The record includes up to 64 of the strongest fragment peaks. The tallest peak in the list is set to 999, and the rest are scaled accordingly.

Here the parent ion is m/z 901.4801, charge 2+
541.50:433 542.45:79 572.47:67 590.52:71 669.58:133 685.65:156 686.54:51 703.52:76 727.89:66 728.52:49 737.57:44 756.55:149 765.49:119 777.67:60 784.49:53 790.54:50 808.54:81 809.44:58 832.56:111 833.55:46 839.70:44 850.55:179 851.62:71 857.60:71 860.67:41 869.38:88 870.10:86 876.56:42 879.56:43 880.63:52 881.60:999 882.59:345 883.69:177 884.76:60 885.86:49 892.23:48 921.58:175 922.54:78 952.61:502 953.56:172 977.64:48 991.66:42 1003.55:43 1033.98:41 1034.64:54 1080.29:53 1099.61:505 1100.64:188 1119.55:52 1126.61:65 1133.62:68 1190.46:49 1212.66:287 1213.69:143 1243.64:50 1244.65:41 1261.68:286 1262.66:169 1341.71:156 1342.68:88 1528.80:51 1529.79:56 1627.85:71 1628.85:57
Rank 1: FTVLEIM[Oxidation]APDQPGLVR
Assignment confidence: 99%
Could also be: none in contention
Modifications: oxidation on M7
Elemental formula: C81H132N20O24S
Theoretical neutral mass: 1800.9444 Da
Share of listed intensity explained: 72%
Backbone bonds with an ion: 10 of 15
Protein match: ACT domain-containing protein (CHLRE_13g571300v5, A0A2K3CZS3)
Position in protein: 73-88
Precursor neutral mass: 1800.946 Da
Order not shown by the fragments: F1-T2, V3-E5, P12-L14
Explained peaks: 881.60: y8, 1099.61: y10, 952.61: y9, 541.50: y5, 882.59: y8 isotope, 1212.66: y11, 1261.68: b11, 1100.64: y10 isotope, 850.55: b7, 921.58: b8, 953.56: y9 isotope, 1262.66: b11 isotope, 1341.71: y12 or b12-NH3, 1213.69: y11 isotope, 669.58: y6, 832.56: b7-H2O, 542.45: y5 isotope, 922.54: b8 isotope, 703.52: b6, 1627.85: b15, 590.52: b5, 851.62: b7 isotope, 1133.62: b10, 572.47: b5-H2O, 777.67: y14++, 1628.85: b15 isotope, 1529.79: b14 isotope, 784.49: y7, 1528.80: b14, 1243.64: b11-H2O, 833.55: b7-H2O isotope

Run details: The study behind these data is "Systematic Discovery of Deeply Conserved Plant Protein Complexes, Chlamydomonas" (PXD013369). Material from Chlamydomonas reinhardtii was analysed. Co-fractionation mass spectrometry (CF-MS) of Chlamydomonas reinhardtii native protein extracts, used to find conserved plant protein complexes. Whole-organism extract of strain UTEX 90 was separated by size exclusion and by ion exchange chromatography. An attempted nuclear extract of the cell-wall-less strain UTEX 2337 was separated by size exclusion. Each fraction was analysed by LC-MS/MS. Native lysis (liquid N2 grinding, freeze-thaw, NP40 buffer, sonication) or CelLytic PN nuclear extraction; SEC (BioSep-SEC-s4000) or mixed-bed ion exchange (PolyWAX-PolyWAX-PolyCAT); trypsin digestion (SP3 or in solution); C18 desalting; 75 min topspeed CID LC-MS/MS on Orbitrap Fusion or Fusion Lumos. The sample: run type: fraction series; material: whole cells; fraction: 50. Protein digestion was performed with trypsin. Fragment ions were generated by CID. The fragment scans are low resolution (about ±0.5 m/z).